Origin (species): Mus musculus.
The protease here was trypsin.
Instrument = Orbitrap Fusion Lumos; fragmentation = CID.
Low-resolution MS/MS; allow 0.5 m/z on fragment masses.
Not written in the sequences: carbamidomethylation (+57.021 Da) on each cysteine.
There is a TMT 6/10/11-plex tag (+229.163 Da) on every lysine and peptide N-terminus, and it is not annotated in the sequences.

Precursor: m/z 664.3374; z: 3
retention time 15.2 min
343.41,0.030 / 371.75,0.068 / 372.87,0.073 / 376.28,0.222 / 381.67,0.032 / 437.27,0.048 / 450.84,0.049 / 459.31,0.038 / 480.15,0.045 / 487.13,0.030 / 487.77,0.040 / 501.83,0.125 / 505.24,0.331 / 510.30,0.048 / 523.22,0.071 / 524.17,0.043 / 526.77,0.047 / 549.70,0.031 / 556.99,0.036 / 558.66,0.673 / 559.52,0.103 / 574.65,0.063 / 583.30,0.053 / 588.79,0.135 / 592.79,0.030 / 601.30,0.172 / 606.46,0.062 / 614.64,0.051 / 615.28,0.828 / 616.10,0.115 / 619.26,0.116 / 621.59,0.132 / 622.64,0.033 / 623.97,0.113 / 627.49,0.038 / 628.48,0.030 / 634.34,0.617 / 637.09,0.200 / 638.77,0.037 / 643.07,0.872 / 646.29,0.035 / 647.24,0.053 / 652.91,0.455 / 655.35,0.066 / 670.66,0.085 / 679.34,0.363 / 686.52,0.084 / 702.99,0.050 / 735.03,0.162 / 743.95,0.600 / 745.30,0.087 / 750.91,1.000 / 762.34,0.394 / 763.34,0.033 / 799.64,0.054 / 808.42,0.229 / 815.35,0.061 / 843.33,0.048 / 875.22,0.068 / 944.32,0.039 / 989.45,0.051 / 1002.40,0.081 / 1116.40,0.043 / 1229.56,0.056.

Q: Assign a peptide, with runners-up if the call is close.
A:
  LHM[+15.9949]DMENLQEEK - 0.90
  LHMDM[+15.9949]ENLQEEK - 0.10

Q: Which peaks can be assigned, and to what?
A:
m/z 343.41: b1
m/z 371.75: b4++
m/z 376.28: y1
m/z 437.27: b5++
m/z 480.15: b2
m/z 501.83: b6++
m/z 505.24: y2
m/z 558.66: b7++
m/z 615.28: b8++
m/z 627.49: b3
m/z 634.34: y3
m/z 670.66: b9-H2O++ or b9-NH3++
m/z 679.34: b9++
m/z 735.03: b10-H2O++
m/z 743.95: b10++
m/z 745.30: y4-NH3
m/z 762.34: y4
m/z 763.34: y4 M+1
m/z 808.42: b11++
m/z 989.45: y6
m/z 1002.40: b6
m/z 1116.40: b7
m/z 1229.56: b8